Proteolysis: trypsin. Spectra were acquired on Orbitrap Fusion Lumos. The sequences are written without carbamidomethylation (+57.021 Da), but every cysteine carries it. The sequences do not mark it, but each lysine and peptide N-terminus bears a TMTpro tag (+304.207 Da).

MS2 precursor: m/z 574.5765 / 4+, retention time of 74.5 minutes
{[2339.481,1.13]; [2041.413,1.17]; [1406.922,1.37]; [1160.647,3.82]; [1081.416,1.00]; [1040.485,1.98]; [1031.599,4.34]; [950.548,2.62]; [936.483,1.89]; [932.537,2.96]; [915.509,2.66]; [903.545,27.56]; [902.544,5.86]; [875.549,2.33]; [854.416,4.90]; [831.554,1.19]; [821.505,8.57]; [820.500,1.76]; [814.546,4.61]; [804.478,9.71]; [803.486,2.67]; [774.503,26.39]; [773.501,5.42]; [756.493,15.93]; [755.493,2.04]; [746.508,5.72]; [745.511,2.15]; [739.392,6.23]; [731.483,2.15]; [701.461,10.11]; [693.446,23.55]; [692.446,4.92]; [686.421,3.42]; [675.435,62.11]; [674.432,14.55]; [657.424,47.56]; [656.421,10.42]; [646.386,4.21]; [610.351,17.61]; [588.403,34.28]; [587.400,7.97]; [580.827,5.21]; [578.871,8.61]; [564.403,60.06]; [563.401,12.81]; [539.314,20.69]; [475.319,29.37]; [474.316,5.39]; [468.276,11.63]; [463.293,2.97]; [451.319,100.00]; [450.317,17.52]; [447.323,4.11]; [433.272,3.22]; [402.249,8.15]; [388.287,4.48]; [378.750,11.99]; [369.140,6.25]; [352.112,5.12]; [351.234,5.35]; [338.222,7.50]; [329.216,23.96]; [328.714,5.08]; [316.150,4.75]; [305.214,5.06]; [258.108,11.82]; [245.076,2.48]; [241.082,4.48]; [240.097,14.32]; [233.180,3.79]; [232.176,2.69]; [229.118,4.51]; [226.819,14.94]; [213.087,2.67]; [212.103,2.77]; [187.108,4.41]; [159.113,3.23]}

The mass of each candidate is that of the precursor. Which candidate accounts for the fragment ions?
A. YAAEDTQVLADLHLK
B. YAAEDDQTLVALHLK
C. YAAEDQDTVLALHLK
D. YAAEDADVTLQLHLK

D - YAAEDADVTLQLHLK. Series b and y, matched ions: 10 for A, 10 for B, 10 for C and 12 for D.

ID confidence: 99%
Interpreted peaks:
  305.214 intact tag
  316.150 int(DVT)
  351.234 y3++
  451.319 y1+
  463.293 y5-NH3++
  468.276 b1+
  539.314 b2+
  564.403 y2+
  578.871 y7++
  610.351 b3+
  701.461 y3+
  739.392 b4+
  814.546 y4+
  854.416 b5+
  1040.485 b7+
Likely also present: GLISVEQEIK, 3+, precursor 575.35. Ions: b2+ 475.319, b3+ 588.403, b4+ 675.435, y3+ 693.446, b5+ 774.503, y4+ 821.505, b6+ 903.545, y5+ 950.548, b7+ 1031.599, b8+ 1160.647